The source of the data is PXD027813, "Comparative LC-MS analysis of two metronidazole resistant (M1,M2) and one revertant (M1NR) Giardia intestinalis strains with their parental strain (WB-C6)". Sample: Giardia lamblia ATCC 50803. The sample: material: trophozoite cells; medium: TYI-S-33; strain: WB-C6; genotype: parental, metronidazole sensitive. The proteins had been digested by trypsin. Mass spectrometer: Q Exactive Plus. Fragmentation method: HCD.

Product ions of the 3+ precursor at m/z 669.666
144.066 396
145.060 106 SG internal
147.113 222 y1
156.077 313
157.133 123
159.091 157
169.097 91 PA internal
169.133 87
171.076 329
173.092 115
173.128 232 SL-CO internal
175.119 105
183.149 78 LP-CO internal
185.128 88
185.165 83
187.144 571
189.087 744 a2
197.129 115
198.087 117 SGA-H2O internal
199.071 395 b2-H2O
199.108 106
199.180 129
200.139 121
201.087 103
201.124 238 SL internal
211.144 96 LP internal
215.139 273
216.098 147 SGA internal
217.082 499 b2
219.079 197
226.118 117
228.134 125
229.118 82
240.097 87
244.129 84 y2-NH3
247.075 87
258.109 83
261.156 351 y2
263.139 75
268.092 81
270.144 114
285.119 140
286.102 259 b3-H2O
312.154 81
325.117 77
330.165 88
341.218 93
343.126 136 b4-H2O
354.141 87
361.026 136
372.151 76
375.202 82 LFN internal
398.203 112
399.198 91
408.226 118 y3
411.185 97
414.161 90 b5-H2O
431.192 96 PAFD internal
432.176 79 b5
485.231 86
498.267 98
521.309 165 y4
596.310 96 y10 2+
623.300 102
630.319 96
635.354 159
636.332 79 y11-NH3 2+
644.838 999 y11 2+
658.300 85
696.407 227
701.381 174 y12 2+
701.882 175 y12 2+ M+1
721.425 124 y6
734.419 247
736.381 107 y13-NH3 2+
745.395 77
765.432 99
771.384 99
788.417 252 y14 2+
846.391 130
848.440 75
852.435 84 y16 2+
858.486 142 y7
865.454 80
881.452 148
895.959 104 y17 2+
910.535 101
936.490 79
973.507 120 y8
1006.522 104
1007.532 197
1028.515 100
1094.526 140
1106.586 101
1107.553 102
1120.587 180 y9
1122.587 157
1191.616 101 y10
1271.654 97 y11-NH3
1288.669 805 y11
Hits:
1) DTSGASSLPAFDHSLLFNK, 0.99
Modifications: none; Monoisotopic mass: 2005.9745 Da; Share of listed intensity explained: 49%; Backbone bonds with an ion: 14 of 18; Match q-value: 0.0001; Taxon: Giardia intestinalis